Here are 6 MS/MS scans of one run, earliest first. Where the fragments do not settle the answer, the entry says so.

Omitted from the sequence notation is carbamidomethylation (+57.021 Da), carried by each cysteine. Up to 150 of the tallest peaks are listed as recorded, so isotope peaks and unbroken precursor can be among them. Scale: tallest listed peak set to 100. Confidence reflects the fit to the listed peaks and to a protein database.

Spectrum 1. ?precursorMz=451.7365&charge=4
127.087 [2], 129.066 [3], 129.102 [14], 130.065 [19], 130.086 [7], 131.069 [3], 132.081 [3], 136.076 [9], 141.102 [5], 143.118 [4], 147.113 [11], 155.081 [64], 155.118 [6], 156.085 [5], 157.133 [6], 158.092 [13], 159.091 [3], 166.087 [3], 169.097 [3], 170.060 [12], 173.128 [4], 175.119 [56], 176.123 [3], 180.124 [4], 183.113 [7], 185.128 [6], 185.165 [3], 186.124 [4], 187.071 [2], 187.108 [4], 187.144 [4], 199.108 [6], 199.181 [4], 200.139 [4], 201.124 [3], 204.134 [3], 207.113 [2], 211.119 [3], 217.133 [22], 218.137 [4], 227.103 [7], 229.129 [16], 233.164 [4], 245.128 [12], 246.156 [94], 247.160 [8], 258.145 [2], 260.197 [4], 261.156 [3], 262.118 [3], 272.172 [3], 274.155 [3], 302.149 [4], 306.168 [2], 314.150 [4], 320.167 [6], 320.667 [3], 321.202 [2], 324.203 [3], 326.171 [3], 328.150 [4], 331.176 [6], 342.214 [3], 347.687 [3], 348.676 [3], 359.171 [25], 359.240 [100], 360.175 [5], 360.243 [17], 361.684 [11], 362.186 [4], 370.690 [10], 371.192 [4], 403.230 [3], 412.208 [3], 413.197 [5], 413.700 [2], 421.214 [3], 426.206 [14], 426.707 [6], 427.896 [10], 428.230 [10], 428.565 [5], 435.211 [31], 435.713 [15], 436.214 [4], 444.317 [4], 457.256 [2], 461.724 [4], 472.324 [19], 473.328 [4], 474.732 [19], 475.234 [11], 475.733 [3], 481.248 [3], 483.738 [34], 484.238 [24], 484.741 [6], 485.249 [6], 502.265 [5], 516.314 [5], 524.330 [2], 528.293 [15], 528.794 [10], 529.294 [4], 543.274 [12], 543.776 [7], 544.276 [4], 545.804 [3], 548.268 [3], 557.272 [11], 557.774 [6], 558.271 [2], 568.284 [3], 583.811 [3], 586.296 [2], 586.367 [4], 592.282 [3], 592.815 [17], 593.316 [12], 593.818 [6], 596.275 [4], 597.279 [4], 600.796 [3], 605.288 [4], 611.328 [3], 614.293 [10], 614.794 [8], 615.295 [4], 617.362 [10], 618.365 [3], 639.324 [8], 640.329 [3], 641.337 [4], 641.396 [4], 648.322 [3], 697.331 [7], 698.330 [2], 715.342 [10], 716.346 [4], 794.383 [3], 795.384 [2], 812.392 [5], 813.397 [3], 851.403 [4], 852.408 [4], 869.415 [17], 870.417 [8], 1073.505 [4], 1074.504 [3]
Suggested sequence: no peptide assigned

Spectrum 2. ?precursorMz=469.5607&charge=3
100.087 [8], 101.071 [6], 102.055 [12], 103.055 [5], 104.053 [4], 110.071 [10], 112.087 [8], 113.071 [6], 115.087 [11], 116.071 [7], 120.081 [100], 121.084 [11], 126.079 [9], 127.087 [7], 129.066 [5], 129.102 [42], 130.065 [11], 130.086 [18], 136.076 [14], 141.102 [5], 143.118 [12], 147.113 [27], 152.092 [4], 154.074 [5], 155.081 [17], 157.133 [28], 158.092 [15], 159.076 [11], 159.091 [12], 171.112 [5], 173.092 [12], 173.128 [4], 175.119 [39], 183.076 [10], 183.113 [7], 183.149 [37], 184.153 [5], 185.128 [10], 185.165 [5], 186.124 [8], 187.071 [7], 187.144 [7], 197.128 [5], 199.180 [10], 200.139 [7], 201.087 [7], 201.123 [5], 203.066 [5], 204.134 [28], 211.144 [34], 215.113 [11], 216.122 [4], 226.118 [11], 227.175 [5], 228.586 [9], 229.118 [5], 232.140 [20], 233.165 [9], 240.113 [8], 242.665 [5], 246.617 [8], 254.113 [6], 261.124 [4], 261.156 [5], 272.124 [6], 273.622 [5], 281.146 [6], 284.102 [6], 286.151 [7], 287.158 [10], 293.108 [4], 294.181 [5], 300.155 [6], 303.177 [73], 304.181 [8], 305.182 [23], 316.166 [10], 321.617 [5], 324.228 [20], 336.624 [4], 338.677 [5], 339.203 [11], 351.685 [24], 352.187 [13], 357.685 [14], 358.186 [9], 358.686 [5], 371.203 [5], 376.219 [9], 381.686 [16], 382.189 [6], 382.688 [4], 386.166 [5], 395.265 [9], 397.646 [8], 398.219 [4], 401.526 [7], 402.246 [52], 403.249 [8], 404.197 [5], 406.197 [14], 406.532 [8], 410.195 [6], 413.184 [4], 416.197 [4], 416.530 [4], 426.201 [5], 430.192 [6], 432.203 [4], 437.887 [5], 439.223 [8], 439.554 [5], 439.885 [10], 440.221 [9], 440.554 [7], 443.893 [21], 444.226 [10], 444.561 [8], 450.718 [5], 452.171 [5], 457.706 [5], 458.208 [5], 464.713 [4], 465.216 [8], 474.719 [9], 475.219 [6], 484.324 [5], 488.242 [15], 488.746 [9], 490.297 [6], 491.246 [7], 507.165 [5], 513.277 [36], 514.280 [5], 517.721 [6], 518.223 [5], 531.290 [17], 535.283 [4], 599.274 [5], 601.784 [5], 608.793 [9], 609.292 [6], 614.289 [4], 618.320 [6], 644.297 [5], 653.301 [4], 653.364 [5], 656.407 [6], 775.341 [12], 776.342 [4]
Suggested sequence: no confident match

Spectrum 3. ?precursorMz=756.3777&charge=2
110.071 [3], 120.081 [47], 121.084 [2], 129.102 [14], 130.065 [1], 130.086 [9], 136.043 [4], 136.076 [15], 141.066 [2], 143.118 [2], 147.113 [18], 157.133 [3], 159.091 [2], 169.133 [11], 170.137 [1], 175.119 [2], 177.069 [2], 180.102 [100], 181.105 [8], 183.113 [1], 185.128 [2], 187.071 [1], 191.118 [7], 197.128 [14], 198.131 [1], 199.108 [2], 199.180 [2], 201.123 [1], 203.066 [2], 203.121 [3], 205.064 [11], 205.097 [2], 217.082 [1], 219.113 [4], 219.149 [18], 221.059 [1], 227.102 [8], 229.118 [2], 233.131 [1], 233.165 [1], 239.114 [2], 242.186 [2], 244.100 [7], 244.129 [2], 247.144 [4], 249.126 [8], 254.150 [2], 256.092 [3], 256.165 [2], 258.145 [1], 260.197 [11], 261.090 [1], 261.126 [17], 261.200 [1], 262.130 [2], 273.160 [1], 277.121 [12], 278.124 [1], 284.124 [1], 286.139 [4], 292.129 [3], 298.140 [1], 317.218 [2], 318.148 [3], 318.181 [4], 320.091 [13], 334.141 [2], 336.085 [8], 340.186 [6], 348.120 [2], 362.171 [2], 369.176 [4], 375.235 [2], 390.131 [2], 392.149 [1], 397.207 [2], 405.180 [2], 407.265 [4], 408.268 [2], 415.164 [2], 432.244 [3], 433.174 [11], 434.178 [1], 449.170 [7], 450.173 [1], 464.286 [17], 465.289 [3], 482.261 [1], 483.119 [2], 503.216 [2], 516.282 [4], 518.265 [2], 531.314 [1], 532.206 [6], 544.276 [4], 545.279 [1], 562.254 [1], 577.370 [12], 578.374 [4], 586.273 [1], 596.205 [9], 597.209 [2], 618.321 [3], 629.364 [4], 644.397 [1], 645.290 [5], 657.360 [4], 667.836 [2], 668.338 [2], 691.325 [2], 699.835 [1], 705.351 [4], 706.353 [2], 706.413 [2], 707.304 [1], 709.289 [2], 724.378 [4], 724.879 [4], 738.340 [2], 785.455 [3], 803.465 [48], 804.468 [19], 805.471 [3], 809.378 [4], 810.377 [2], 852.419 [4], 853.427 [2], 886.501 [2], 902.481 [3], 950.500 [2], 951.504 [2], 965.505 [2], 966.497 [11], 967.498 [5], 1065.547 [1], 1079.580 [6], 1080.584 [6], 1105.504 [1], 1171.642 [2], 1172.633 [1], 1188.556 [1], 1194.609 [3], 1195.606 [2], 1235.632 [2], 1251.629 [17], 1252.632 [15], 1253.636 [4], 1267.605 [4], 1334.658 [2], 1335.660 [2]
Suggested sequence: no peptide assigned

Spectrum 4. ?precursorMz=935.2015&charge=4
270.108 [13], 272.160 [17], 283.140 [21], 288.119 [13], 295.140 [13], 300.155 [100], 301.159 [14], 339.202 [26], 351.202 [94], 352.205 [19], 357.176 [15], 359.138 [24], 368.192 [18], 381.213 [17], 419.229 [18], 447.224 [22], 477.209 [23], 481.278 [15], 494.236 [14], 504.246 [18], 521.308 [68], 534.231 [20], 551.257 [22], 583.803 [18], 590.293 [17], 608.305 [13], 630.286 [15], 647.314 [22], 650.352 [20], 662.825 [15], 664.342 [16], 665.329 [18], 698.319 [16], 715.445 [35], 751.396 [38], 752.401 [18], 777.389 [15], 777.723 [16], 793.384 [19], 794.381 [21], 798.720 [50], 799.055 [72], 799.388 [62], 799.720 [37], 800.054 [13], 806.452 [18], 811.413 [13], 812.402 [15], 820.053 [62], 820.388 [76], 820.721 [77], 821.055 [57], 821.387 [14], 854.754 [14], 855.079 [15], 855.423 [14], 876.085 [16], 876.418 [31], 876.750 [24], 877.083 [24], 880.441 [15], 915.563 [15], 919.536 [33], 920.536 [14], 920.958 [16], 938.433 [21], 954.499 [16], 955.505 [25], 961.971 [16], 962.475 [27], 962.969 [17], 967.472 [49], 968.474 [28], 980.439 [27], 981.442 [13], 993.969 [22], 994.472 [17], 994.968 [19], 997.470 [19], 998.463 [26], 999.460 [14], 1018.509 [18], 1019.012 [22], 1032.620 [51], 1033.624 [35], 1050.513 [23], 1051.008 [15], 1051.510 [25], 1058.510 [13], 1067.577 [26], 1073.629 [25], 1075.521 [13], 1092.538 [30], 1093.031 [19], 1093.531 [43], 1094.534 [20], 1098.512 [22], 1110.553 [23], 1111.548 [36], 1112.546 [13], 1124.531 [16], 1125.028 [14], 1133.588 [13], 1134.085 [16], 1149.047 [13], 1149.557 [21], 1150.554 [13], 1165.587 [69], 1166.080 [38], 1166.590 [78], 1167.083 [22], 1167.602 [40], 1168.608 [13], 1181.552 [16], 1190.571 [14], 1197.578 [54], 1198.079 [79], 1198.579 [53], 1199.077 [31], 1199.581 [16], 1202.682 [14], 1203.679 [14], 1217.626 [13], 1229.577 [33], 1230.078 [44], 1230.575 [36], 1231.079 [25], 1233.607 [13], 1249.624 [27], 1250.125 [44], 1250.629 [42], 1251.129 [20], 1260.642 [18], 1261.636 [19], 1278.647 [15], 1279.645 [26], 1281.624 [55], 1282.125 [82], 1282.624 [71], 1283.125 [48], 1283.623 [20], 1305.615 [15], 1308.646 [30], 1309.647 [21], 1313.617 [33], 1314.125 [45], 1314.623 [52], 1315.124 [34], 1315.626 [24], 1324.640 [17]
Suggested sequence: not identified

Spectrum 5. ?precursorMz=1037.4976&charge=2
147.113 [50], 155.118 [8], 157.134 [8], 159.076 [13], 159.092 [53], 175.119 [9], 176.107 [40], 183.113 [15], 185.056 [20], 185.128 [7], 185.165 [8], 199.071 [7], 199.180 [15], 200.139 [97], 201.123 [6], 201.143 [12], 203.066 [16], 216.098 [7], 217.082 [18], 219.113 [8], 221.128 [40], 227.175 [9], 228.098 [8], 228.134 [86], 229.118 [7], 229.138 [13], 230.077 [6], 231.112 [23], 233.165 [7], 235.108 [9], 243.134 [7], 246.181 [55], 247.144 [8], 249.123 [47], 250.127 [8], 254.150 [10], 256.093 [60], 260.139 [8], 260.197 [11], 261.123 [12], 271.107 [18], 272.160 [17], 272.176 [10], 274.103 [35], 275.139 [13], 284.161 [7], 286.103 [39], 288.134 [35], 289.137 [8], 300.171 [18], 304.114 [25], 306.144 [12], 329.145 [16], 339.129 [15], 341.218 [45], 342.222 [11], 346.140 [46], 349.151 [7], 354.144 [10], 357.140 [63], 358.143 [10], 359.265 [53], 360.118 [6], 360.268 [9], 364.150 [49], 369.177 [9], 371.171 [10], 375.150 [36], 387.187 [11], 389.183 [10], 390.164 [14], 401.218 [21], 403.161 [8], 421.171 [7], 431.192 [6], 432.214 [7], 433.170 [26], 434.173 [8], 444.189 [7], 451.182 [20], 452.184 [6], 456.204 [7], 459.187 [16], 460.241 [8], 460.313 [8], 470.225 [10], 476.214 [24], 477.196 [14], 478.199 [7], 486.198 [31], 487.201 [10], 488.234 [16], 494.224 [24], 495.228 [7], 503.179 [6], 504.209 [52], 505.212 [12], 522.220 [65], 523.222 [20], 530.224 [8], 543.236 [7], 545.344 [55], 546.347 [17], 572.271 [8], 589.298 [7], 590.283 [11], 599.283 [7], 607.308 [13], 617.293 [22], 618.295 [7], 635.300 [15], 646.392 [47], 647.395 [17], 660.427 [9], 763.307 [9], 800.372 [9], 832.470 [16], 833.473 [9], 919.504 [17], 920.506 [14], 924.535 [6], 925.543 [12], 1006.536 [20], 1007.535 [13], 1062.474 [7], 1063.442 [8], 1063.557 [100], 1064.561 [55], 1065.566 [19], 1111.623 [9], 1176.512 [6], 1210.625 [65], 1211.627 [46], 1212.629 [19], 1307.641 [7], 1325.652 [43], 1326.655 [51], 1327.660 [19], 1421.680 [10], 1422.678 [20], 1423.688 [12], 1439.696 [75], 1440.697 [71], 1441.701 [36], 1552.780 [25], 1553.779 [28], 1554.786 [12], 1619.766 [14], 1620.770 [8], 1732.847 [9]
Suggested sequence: no reliable match
Part of the spectrum fits: NILLDDDYWTYSLTVIK, 2+, precursor 1036.54. Ions: y1 147.113, b2 228.134, y2 260.197, b3 341.218, y3 359.265, y4 460.313, y6 660.427, y8 924.535

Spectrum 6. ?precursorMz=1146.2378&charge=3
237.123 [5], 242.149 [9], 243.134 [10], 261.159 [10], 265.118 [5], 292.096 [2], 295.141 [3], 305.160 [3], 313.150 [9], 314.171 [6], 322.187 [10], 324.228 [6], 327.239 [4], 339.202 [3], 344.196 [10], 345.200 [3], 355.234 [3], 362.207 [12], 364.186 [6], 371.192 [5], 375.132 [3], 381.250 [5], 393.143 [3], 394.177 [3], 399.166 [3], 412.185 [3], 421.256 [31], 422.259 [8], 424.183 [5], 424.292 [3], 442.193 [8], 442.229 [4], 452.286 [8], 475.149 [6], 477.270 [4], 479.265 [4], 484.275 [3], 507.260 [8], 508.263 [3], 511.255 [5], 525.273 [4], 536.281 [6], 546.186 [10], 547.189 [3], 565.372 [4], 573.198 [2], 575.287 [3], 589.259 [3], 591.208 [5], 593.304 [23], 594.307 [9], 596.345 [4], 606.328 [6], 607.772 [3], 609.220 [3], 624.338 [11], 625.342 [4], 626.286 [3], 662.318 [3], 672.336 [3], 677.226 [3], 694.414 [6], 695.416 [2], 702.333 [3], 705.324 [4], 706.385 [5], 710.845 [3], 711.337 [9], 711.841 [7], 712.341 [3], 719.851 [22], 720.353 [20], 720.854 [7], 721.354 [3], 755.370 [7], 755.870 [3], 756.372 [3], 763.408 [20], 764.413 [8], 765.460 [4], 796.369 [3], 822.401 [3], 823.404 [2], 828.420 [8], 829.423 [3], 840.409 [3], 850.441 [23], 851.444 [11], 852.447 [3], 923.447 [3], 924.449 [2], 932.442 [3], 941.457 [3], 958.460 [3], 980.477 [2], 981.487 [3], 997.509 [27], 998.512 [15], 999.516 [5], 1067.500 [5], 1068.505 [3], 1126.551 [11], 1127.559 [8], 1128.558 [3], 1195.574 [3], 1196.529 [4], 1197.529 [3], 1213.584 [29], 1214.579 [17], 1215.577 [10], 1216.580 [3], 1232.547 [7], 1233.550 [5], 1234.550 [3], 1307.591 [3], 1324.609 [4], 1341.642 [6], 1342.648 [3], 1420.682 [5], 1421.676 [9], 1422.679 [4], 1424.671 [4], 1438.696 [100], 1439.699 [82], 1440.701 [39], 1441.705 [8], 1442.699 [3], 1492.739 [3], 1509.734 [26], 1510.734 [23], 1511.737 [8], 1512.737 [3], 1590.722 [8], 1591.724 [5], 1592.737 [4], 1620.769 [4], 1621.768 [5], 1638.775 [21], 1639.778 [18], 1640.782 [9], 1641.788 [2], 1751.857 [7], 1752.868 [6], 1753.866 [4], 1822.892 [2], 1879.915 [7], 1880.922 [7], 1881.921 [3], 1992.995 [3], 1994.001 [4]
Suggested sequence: no peptide assigned
Part of the spectrum fits: LFTYVSETGSM(ox)PILGAIEAPQSEFSGLGDVFR, 3+, precursor 1145.57. Ions: b2 261.159, y2 322.187, b3 362.207, y3 421.256, b4 525.273, y4 536.281, y5 593.304, b5 624.338, y6 706.385, y7 763.408, b7 840.409, y8 850.441, b8 941.457, y9 997.509, y10 1126.551, y11 1213.584, b11 1232.547, y12 1341.642, y13 1438.696, y14 1509.734, y15 1638.775, y16 1751.857, y17 1822.892, y18 1879.915, y19 1992.995

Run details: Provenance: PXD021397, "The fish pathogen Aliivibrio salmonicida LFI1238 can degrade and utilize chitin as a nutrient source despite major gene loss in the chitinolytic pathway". The sample was taken from Aliivibrio salmonicida LFI1238. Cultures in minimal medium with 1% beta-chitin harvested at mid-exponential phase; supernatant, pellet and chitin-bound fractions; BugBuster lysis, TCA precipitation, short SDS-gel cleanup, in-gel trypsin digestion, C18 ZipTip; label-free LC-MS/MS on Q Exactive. The sample: strain: LFI1238; medium: minimal medium with 1% beta-chitin as sole carbon source; time: mid-exponential phase. Enzyme: trypsin. Acquisition details: instrument Q Exactive, fragmentation HCD.